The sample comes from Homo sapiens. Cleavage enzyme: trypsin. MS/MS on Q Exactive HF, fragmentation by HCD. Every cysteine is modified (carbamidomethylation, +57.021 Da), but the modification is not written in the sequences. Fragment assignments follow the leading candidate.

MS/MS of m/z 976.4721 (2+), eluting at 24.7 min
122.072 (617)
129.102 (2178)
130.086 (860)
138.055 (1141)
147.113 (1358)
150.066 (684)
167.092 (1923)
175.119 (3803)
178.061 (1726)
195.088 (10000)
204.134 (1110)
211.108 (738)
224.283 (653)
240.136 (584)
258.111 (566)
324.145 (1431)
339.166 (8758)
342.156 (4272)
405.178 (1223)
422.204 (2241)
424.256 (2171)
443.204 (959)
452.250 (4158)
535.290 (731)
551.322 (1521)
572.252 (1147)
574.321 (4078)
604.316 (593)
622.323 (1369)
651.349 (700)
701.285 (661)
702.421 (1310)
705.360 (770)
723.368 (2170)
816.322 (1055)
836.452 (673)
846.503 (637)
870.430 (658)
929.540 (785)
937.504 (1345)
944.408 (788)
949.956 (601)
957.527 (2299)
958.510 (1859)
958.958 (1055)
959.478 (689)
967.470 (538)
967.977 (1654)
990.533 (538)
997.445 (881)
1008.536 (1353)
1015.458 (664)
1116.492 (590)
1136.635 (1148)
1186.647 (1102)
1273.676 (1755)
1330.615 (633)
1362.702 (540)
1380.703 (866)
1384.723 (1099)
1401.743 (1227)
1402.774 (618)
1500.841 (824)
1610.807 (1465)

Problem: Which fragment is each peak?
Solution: 147.113 -> y1 +K, 204.134 -> y2 +G, 422.204 -> y3 +W(diox), 535.290 -> y4 +L, 622.323 -> y5 +S, 723.368 -> y6 +T, 836.452 -> y7 +I, 937.504 -> y8 +T, 1008.536 -> y9 +A, 1136.635 -> y10 +K, 1380.703 -> y12 +ED, 1610.807 -> y14 +TE, 195.088 -> b2 +GH, 342.156 -> b3 +F, 443.204 -> b4 +T, 572.252 -> b5 +E, 701.285 -> b6 +E, 816.322 -> b7 +D, 944.408 -> b8 +K, 1015.458 -> b9 +A, 1116.492 -> b10 +T, 1330.615 -> b12 +IT, 129.102 -> y1-H2O, 130.086 -> y1-NH3, 405.178 -> y3-NH3, 604.316 -> y5-H2O, 705.360 -> y6-H2O, 990.533 -> y9-H2O, 1362.702 -> y12-H2O, 870.430 -> y15-H2O++, 324.145 -> b3-H2O, 997.445 -> b9-H2O, 167.092 -> a2, 967.470 -> prec-H2O++, 967.977 -> prec-NH3++

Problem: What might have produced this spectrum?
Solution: GHFTEEDKATITSLW(diox)GK
How sure: highly likely, 90%